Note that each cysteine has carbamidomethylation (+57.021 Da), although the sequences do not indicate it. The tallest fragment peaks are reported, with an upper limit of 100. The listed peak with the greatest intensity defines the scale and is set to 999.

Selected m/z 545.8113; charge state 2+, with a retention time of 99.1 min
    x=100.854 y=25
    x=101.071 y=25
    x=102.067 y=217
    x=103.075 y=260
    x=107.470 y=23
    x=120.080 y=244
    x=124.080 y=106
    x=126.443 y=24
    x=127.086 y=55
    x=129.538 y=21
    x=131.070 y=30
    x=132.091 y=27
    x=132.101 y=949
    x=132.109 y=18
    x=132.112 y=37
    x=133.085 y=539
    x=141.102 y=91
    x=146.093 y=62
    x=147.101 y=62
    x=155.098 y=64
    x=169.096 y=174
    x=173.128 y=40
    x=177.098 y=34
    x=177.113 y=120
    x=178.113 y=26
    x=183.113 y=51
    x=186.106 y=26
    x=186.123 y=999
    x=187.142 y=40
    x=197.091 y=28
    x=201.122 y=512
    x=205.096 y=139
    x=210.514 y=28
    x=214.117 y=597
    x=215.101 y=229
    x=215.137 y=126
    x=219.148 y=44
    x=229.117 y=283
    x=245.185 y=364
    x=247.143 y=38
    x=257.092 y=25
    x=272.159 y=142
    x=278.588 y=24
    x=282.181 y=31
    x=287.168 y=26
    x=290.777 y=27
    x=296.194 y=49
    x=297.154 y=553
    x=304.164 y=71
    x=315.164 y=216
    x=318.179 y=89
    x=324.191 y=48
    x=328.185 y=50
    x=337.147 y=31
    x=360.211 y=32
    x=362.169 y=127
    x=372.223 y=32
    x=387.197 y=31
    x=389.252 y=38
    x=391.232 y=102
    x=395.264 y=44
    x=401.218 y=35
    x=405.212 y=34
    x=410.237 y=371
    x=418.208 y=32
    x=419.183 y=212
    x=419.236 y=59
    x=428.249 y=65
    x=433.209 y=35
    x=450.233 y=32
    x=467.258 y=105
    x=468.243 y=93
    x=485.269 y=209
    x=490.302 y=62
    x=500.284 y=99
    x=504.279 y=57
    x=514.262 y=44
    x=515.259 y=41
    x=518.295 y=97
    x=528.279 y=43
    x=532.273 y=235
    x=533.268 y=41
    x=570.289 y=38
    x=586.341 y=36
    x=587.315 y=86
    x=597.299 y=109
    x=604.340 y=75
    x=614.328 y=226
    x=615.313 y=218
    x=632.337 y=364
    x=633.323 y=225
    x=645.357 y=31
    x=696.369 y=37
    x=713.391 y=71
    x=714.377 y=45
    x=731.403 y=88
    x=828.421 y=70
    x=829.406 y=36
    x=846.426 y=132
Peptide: NVTLGFVDLL
ID confidence: 99%
Alternative assignments: none found
Modified residues: none
Monoisotopic mass: 1089.6070 Da
Intensity explained: 66%
Bond coverage: 8 of 9
Termini: one end was not made by the enzyme
Order taken from the database: N1-V2
Assignments:
ion	m/z
y1	132.10
y2	245.19
y3	360.21
b2	214.12
b3	315.16
b4	428.25
b5	485.27
b6	632.34
b7	731.40
b8	846.43
y6-H2O	645.36
b2-NH3	197.09
b3-H2O	297.15
b4-H2O	410.24
b5-H2O	467.26
b5-NH3	468.24
b6-H2O	614.33
b6-NH3	615.31
b7-H2O	713.39
b7-NH3	714.38
b8-H2O	828.42
b8-NH3	829.41
a2	186.12
a3	287.17
a6	604.34
internal VT-CO	173.13
internal VT-H2O	183.11
internal TL-CO	187.14
internal VT	201.12
internal GF	205.10
internal VD	215.10
internal TL	215.14
internal FV-CO	219.15
internal DL	229.12
internal FV	247.14
internal TLG	272.16
internal GFV	304.16
internal LGF	318.18
internal VDL	328.19
internal FVD	362.17
immonium F	120.08

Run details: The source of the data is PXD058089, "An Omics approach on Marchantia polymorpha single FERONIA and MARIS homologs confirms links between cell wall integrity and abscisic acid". The sample was sourced from Marchantia polymorpha. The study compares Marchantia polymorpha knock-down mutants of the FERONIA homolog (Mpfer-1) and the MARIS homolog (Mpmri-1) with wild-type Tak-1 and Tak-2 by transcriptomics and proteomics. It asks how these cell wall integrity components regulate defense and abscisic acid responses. Conditions of this sample: run type: fraction series; material: thallus with rhizoids; pooled conditions: Tak-1, Tak-2, Mpfer-1, Mpmri-1; extract: strong cation exchange fractionation; fraction: SCX fraction 5. Enzyme used for proteolysis: trypsin. Which instrument and fragmentation? Q Exactive Plus and HCD.